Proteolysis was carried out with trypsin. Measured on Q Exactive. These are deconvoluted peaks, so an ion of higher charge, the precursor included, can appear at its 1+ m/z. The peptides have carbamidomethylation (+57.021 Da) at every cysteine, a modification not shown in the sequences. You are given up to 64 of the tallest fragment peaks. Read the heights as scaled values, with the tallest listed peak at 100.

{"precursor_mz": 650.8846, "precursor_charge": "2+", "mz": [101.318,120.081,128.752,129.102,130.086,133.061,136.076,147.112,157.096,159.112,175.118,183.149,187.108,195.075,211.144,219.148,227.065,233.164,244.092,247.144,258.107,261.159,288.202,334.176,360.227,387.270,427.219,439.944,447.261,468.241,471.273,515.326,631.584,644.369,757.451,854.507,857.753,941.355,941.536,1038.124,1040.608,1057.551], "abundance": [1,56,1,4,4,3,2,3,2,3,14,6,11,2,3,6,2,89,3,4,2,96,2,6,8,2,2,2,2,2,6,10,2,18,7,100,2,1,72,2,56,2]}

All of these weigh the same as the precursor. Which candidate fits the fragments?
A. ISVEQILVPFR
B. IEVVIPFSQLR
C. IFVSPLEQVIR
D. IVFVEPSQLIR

Answer: C
Compare the matched b and y ions: 1 for A, 2 for B, 13 for C and 5 for D.

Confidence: 99%
Fragment matches:
mz,ion
120.081,imm. F
159.112,int. VS-CO
175.118,y1
183.149,int. PL-CO
187.108,int. VS
211.144,int. PL
219.148,int. FV-CO
233.164,a2
247.144,int. FV
258.107,int. EQ
261.159,b2
288.202,y2
334.176,int. FVS
360.227,b3
387.270,y3
427.219,int. SPLE
447.261,b4
468.241,int. PLEQ
471.273,y8++
515.326,y4
644.369,y5
757.451,y6
854.507,y7
941.536,y8
1040.608,y9